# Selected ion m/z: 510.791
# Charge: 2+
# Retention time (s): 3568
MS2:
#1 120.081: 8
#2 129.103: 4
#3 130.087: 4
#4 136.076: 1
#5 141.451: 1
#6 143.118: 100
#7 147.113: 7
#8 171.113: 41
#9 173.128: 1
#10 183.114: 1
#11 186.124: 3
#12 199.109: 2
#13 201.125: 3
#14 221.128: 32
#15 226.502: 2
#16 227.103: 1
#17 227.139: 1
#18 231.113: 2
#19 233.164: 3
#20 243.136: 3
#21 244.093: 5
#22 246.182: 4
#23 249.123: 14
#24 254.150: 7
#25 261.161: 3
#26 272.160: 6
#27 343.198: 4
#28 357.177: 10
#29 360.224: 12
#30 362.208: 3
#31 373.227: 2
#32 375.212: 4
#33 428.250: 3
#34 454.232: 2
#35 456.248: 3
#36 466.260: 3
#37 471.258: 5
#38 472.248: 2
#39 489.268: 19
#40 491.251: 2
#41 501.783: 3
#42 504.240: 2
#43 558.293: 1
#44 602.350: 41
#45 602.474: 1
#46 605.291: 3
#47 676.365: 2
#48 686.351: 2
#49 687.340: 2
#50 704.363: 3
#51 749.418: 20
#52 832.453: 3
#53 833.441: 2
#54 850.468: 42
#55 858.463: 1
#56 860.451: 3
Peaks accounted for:
- y1 +K, 147.113
- y2 +V, 246.182
- y3 +N, 360.224
- y4 +E, 489.268
- y5 +L, 602.350
- y6 +F, 749.418
- y6(2+), 375.212
- y7 +T, 850.468
- b2 +AV, 171.113
- b3 +T, 272.160
- y1-H2O, 129.103
- y1-NH3, 130.087
- y3-NH3, 343.198
- y4-H2O, 471.258
- y7-H2O, 832.453
- y7-NH3, 833.441
- b3-H2O, 254.150
- a2, 143.118
- precursor-H2O(2+), 501.783
- int. VT-CO, 173.128
- int. VT-H2O, 183.114
- int. VT, 201.125
- int. TF-CO, 221.128
- int. TF-H2O, 231.113
- int. FL-CO, 233.164
- int. LE, 243.136
- int. EN, 244.093
- int. TF, 249.123
- int. FL, 261.161
- int. LEN, 357.177
- int. TFL, 362.208
- int. LENV, 456.248
- int. TFLE, 491.251
- imm. F, 120.081
Putative peptide: AVTFLENVK
Probability: 99%
Modified residues: none
Calculated monoisotopic mass: 1019.5651 Da
Share of listed intensity explained: 90%
Bonds covered: 7 of 8

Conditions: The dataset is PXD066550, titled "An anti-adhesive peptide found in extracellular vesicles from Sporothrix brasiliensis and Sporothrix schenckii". The specimen is from Sporothrix sp. Digestion of the proteins employed trypsin. Peptides were fragmented with HCD and the spectra were recorded on Orbitrap Exploris 480.